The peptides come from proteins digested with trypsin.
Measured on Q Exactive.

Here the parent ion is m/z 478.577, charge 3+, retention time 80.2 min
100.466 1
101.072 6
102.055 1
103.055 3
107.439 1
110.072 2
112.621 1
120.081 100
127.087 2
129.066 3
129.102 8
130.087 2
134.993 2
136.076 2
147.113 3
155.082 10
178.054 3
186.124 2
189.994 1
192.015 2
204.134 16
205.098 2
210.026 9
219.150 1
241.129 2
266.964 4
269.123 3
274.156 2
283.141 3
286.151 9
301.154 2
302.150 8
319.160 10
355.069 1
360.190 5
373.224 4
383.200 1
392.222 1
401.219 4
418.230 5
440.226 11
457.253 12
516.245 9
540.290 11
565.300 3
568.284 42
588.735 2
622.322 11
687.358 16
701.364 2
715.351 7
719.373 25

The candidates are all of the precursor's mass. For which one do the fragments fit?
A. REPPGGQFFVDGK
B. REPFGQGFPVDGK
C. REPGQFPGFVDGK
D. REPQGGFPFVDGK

Best fit: C

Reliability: almost certain, 99%
Fragment annotation:
m/z 101.07: imm Q
m/z 102.06: imm E
m/z 120.08: imm F
m/z 127.09: internal-PG-CO
m/z 129.10: y1-H2O
m/z 130.09: y1-NH3
m/z 147.11: y1
m/z 155.08: internal-PG
m/z 186.12: y2-H2O
m/z 204.13: y2
m/z 205.10: internal-GF
m/z 269.12: b2-NH3
m/z 283.14: internal-PGQ
m/z 286.15: b2
m/z 301.15: y3-H2O
m/z 302.15: internal-FPG
m/z 319.16: y3
m/z 360.19: y7^2
m/z 383.20: b3
m/z 401.22: internal-PGFV
m/z 418.23: y4
m/z 440.23: b4
m/z 516.25: internal-PGFVD
m/z 540.29: a5
m/z 565.30: y5
m/z 568.28: b5
m/z 622.32: y6
m/z 687.36: a6
m/z 701.36: y7-H2O
m/z 715.35: b6
m/z 719.37: y7